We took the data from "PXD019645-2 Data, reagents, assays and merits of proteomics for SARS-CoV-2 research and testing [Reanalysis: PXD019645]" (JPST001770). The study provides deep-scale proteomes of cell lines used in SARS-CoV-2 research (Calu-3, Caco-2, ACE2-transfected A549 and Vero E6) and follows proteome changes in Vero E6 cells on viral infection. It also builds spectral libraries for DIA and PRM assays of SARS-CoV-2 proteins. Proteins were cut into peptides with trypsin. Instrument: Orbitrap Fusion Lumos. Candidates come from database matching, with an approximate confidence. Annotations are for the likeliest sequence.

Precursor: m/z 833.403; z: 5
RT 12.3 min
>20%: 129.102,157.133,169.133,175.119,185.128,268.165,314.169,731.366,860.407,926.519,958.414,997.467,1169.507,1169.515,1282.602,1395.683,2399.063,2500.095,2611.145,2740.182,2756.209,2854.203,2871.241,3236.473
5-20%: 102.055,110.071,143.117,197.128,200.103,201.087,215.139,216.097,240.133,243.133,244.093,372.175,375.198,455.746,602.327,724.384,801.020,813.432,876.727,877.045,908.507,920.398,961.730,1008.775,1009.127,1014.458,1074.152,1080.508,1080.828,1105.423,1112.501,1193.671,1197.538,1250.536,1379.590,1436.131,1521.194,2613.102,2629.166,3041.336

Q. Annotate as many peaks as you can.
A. 102.055 imm. E | 110.071 imm. H | 157.133 a_2+ | 169.133 internal PV-CO | 175.119 y_1+ | 185.128 b_2+ | 197.128 internal PV | 201.087 internal AE | 215.139 internal EL-CO | 216.097 internal NE-CO | 243.133 internal EL | 244.093 internal NE | 268.165 internal PVA | 314.169 b_3+ | 372.175 internal ELE | 375.198 y_3+ | 602.327 y_5+ | 731.366 y_6+ | 813.432 b_7+ | 860.407 y_7+ | 876.727 y_23+++ | 908.507 b_8-H2O+ | 926.519 b_8+ | 997.467 y_8+ | 1014.458 y_27+++ | 1112.501 y_9+ | 1169.515 y_10+ | 1193.671 b_11+ | 1250.536 y_22++ | 1282.602 y_11+ | 1395.683 y_12+ | 1436.131 y_25++ | 1521.194 y_27++ | 2399.063 y_21+ | 2500.095 y_22+ | 2611.145 y_23-NH3+ | 2740.182 y_24-NH3+ | 2854.203 y_25-NH3+ | 2871.241 y_25+ | 3041.336 y_27+

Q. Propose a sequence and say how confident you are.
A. LAELEEKLPVAVNEQTGNGERDEMDLLGDHEENLAER [high, 99%]